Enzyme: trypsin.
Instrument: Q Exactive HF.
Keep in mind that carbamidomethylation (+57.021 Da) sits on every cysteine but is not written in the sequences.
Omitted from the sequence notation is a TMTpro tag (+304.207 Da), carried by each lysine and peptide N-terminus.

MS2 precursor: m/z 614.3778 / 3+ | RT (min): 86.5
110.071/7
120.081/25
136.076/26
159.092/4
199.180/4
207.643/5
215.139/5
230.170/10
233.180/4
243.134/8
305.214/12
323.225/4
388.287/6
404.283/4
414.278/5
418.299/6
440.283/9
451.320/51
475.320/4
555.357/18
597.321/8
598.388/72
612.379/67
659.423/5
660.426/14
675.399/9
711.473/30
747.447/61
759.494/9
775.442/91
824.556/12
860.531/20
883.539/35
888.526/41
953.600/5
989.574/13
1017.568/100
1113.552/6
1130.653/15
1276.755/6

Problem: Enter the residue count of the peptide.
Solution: It contains 10 residues.

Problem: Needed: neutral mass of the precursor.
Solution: The neutral mass is 1840.112 Da, from (m/z − 1.00728) × 3.

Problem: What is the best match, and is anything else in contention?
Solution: HIGYLELLFK (confident)

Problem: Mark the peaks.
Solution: 110.071 [imm(H)], 120.081 [imm(F)], 136.076 [imm(Y)], 215.139 [internal-LE-CO], 243.134 [internal-LE], 305.214 [cleaved tag], 414.278 [a1], 451.320 [y1], 555.357 [b2], 598.388 [y2], 612.379 [b3], 711.473 [y3], 747.447 [a4], 775.442 [b4], 824.556 [y4], 860.531 [a5], 888.526 [b5], 953.600 [y5], 989.574 [a6], 1017.568 [b6], 1130.653 [b7]

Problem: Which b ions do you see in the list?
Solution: b2, b3, b4, b5, b6 and b7.

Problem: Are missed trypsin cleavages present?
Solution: It has none.